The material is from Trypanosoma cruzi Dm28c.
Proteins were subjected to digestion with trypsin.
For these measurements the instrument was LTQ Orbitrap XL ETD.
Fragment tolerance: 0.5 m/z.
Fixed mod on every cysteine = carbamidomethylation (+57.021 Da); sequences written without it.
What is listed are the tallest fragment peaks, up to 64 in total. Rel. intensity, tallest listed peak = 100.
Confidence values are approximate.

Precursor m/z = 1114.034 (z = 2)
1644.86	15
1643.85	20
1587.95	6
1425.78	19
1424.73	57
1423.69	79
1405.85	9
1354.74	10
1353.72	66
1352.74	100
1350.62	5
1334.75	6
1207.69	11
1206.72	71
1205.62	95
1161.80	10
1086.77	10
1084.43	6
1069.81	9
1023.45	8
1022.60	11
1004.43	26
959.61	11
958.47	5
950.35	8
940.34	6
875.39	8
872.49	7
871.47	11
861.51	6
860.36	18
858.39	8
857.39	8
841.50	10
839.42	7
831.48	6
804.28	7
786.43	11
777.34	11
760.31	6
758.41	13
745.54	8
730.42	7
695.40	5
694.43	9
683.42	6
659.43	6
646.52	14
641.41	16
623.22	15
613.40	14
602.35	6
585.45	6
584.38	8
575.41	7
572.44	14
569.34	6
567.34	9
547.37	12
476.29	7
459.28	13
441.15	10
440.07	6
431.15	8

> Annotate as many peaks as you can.
y5 575.41
y6 646.52
y7 745.54
y8 860.36
y11 1205.62
y12 1352.74
y13 1423.69
y15 1643.85
b5 584.38
b6 641.41
b7 804.28
b8 875.39
b9 1022.60
y12-H2O 1334.75
y13-H2O 1405.85
b6-H2O 623.22
b7-H2O 786.43
b8-H2O 857.39
b9-H2O 1004.43
b12-NH3 1350.62
a4 441.15
a6 613.40
y8 isotope 861.51
b9 isotope 1023.45
y11 isotope 1206.72
y12 isotope 1353.72
y13 isotope 1424.73
y15 isotope 1644.86

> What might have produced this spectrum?
FYSADGYAFTPFDVAEVLSK, probability 0.98

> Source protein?
V-type proton ATPase subunit a (TCDM_08916, V5D763), residues 752 to 771.

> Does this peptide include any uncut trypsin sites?
No.

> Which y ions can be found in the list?
y5, y6, y7, y8, y11, y12, y13 and y15.